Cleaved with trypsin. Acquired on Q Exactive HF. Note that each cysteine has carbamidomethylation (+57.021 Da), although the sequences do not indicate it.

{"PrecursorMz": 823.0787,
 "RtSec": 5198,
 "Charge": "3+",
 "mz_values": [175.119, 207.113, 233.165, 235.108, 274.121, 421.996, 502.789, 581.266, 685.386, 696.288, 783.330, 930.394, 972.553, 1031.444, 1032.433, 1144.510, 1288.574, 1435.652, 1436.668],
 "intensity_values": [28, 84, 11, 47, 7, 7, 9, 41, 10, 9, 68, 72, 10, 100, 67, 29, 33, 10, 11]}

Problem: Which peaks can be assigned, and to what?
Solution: 175.12: y1 | 207.11: a2 | 235.11: b2 | 581.27: y4 | 696.29: y5 | 783.33: y6 | 930.39: y7 | 1031.44: y8 | 1144.51: y9 | 1288.57: y11 | 1435.65: y12

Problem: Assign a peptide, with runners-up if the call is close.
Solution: SFLKKEDALFGSLTFSDNYER - 99%